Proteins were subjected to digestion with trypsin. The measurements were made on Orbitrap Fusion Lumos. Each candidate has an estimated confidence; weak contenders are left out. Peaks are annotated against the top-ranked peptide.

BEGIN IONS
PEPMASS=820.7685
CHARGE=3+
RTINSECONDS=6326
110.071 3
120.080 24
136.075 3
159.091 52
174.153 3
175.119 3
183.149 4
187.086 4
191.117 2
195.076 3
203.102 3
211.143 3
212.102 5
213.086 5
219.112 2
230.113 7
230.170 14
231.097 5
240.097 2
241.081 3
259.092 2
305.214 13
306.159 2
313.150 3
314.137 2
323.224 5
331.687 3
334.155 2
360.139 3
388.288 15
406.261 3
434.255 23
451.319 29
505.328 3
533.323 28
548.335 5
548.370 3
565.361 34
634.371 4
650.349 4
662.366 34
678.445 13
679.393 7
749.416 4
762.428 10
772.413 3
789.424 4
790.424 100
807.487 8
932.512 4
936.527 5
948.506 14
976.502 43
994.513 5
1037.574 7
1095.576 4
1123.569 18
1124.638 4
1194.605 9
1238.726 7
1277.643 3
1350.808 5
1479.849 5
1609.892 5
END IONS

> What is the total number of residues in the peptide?
The peptide is 15 residues long.

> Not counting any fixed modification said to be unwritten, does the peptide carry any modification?
Yes, this peptide has a TMTpro tag on the N-terminus and a TMTpro tag on K15.

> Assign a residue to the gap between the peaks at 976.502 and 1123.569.
The gap is 147.067, which matches phenylalanine (F), residue mass 147.068.

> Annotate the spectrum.
451.319 -> y(1), 565.361 -> y(2), 678.445 -> y(3), 807.487 -> y(4), 936.527 -> y(5), 1037.574 -> y(6), 434.255 -> b(1), 533.323 -> b(2), 662.366 -> b(3), 790.424 -> b(4), 976.502 -> b(5), 1123.569 -> b(6), 1194.605 -> b(7), 548.335 -> y(2)-NH3, 772.413 -> b(4)-H2O, 1277.643 -> b(8)-H2O, 406.261 -> a(1), 505.328 -> a(2), 634.371 -> a(3), 762.428 -> a(4), 948.506 -> a(5), 1095.576 -> a(6), 191.117 -> int(FA-CO), 203.102 -> int(TE-CO), 212.102 -> int(TQ-H2O), 213.086 -> int(TE-H2O), 219.112 -> int(FA), 230.113 -> int(TQ), 231.097 -> int(TE), 241.081 -> int(EE-H2O), 259.092 -> int(EE), 306.159 -> int(WF-CO), 334.155 -> int(WF), 360.139 -> int(TEE), 120.080 -> imm(F), 159.091 -> imm(W), 305.214 -> intact tag

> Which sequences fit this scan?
{"(tmtpro)-EVEQWFATQTEELNK(tmtpro)": "99%"}

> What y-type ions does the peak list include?
y1, y2, y3, y4, y5 and y6.

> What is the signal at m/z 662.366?
m/z: 662.366 | Ion: b(3) | Description: the first 3 residues (EVE), charge 1+

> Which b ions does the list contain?
b1, b2, b3, b4, b5, b6 and b7.